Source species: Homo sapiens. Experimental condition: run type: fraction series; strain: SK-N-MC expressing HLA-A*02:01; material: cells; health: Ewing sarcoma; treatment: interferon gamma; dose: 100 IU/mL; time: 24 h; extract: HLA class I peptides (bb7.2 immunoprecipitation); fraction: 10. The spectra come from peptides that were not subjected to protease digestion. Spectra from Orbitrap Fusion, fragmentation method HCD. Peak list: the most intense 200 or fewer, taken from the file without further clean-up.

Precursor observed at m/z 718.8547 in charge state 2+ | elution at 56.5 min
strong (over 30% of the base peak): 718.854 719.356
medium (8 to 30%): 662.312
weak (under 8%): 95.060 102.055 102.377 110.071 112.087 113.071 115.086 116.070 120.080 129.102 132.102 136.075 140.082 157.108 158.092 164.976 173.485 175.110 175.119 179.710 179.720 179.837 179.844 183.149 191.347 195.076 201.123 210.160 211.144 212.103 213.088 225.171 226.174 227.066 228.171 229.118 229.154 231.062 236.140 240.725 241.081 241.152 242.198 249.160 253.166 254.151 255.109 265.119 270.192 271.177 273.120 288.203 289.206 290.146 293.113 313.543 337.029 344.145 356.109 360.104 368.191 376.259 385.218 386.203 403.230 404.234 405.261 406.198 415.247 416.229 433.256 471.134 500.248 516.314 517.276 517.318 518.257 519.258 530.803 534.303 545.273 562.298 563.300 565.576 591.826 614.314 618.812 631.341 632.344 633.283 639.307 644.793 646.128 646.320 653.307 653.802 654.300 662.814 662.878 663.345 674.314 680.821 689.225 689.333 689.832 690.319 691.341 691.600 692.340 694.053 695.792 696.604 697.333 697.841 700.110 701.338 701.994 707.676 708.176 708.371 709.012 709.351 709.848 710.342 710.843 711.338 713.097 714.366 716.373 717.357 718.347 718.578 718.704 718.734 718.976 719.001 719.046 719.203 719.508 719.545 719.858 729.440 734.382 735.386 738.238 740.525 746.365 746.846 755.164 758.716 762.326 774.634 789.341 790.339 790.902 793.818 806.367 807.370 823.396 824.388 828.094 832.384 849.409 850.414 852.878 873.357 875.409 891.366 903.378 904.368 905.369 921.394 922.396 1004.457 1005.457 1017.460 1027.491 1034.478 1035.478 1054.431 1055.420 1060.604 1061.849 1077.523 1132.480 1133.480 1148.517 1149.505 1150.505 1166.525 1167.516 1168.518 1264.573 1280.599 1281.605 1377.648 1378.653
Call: RLYEEDDLDRL
Certainty: 99%
Mods: none | Elemental formula: C61H97N17O23 | Mass error: +0.4 ppm | Explained intensity: 61% | Backbone bonds with an ion: 10 of 10 | Protein's organism: Homo sapiens | Measured neutral mass: 1435.695 Da | Order not fixed by the main ion series: none
Fragment matches: {"718.854": "precursor^2+", "921.394": "b7", "806.367": "b6", "1149.505": "b9", "710.342": "precursor-17^2+", "516.314": "y4", "288.203": "y2", "904.368": "b7-17", "631.341": "y5", "403.230": "y3", "710.843": "precursor-17^2+ M+1", "922.396": "b7 M+1", "789.341": "b6-17", "562.298": "b4", "112.087": "Imm-R-17", "1167.516": "y9", "1150.505": "b9 M+1", "691.341": "b5", "271.177": "y2-17", "253.166": "b2-17", "653.307": "b10^2+", "136.075": "Imm-Y", "807.370": "b6 M+1", "663.345": "a5", "1280.599": "y10", "875.409": "y7", "1034.478": "b8", "905.369": "b7-17 M+1", "545.273": "b4-17", "674.314": "b5-17", "1132.480": "b9-17", "534.303": "a4", "1168.518": "y9 M+1", "386.203": "y3-17", "746.365": "y6", "293.113": "int YE", "201.123": "int DL-28", "790.339": "b6-17 M+1", "517.318": "y4 M+1", "433.256": "b3", "270.192": "b2", "265.119": "int YE-28", "229.118": "int DL", "1133.480": "b9-17 M+1", "632.344": "y5 M+1", "416.229": "b3-17", "692.340": "b5 M+1", "385.218": "y3-18", "404.234": "y3 M+1", "242.198": "a2", "1004.457": "y8", "102.055": "Imm-E", "405.261": "a3", "1035.478": "b8 M+1", "231.062": "int DD", "644.793": "b10-17^2+", "903.378": "b7-18", "1281.605": "y10 M+1", "1017.460": "b8-17", "500.248": "int DLDR", "1005.457": "y8 M+1", "563.300": "b4 M+1", "360.104": "int EDD", "289.206": "y2 M+1", "344.145": "int DDL", "132.102": "y1", "614.314": "y5-17", "406.198": "int LYE", "711.338": "precursor-17^2+ M+2", "415.247": "b3-18"}